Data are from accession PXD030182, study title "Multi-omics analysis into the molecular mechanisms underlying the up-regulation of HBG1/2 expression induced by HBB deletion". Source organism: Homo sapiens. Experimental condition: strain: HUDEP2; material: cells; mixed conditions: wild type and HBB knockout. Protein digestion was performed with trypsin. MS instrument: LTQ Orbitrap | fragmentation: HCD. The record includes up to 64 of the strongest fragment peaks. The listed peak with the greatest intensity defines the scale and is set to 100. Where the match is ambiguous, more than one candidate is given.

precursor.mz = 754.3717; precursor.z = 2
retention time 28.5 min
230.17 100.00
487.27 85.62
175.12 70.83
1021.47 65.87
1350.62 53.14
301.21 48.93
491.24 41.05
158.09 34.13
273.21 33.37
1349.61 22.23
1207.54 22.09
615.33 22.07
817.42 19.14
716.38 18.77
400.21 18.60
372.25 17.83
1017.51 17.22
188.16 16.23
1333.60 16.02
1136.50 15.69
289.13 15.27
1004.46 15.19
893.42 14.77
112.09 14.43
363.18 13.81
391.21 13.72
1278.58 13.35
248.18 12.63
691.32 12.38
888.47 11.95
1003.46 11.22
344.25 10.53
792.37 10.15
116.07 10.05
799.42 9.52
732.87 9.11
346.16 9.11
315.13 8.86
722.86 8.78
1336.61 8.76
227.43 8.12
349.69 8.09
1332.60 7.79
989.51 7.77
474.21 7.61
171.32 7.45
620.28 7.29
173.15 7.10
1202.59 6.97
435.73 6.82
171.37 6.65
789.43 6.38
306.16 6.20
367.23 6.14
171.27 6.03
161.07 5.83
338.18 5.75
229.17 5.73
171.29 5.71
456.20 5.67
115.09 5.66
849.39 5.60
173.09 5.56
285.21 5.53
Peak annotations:
y1 +R	175.12
y2 +M	306.16
y3 +G	363.18
y4 +Q	491.24
y5 +E	620.28
y6 +A	691.32
y7 +T	792.37
y8 +T	893.42
y9 +Q	1021.47
y10 +D	1136.50
y11 +A	1207.54
b1 +[TMT6plex]-A	301.21
b2 +A	372.25
b3 +D	487.27
b4 +Q	615.33
b5 +T	716.38
b6 +T	817.42
b7 +A	888.47
b8 +E	1017.51
b10 +QG	1202.59
y1-NH3	158.09
y2-NH3	289.13
y3-NH3	346.16
y4-NH3	474.21
y9-H2O	1003.46
y9-NH3	1004.46
b6-H2O	799.42
a1	273.21
a2	344.25
a6	789.43
a8	989.51
int. TA	173.09
int. ADQ	315.13
imm(R-NH3)	112.09
tag ion	230.17
Interpretation: [TMT6plex]-AADQTTAEQGMR
Certainty: 0.99
Modified residues: a TMT 6/10/11-plex tag on the N-terminus
Elemental formula: C57[13C]4H103N18[15N]O23S
Precursor mass error: -0.7 ppm
Bonds covered: 11 of 11
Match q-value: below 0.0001
Species: Homo sapiens